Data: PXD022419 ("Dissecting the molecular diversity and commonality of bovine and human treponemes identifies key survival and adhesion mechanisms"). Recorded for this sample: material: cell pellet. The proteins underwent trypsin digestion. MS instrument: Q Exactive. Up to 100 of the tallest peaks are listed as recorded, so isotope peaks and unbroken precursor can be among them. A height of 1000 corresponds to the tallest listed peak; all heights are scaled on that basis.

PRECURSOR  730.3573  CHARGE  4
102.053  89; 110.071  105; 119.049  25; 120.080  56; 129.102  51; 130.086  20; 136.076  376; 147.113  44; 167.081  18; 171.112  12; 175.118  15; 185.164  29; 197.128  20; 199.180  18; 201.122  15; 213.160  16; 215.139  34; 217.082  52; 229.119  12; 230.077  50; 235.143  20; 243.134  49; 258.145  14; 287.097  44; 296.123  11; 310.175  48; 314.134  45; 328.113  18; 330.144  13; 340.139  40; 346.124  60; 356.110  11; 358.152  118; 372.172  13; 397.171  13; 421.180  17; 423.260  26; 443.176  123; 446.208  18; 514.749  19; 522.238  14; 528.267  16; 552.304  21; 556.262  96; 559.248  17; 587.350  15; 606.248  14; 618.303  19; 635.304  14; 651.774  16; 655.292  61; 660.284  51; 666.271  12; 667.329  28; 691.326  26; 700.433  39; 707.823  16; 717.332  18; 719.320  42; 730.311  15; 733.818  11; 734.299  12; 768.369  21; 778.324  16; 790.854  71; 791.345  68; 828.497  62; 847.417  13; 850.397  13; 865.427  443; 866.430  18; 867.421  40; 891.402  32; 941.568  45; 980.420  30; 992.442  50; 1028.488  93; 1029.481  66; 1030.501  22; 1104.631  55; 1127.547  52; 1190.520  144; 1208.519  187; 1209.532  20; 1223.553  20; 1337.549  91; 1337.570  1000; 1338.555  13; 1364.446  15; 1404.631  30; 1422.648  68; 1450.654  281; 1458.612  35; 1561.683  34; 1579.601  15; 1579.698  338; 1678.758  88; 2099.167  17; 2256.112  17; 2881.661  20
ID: GYHPAHDLTSEEIEVLVYPTDELYK
Confidence: very strong, 99%
Alternatives: nothing close
PTMs: none | Molecular formula: C133H196N30O44 | Precursor error: -0.7 ppm | Share of listed intensity explained: 76% | Backbone bonds with an ion: 19 of 24 | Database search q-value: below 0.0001 | From protein: AMP-dependent synthetase/ligase domain-containing protein (HMPREF9195_02196, A0AA87NNZ4) | Protein positions: 495-519 | Stretches of unproven order: G1-H3, P4-H6, S10-E11
Interpreted peaks: y1 147.113, y2 310.175, y3 423.260, y4 552.304, y5 667.329, y6 768.369, y7 865.427, y8 1028.488, y8^2+ 514.749, y9 1127.547, y19 2256.112, b3 358.152, b7 778.324, b8 891.402, b8^2+ 446.208, b9 992.442, b11 1208.519, b12 1337.570, b13 1450.654, b14 1579.698, b15 1678.758, y1-H2O 129.102, y1-NH3 130.086, y7-H2O 847.417, b3-H2O 340.139, b11-H2O 1190.520, b12-H2O^2+ 660.284, b14-H2O 1561.683, int(VL-CO) 185.164, int(LT-H2O) 197.128, int(DL-CO) 201.122, int(VL) 213.160, int(LT) 215.139, int(SE) 217.082, int(DL) 229.119, int(EI) 243.134, int(PTD-H2O) 296.123, int(PTD) 314.134, int(SEE-H2O) 328.113, int(SEE) 346.124, int(EEI) 372.172, int(PAHD) 421.180, int(PTDE) 443.176, int(PTDEL) 556.262, int(PTDELY) 719.320, imm(E) 102.053, imm(H) 110.071, imm(Y) 136.076, y7 M+1 866.430, b11 M+1 1209.532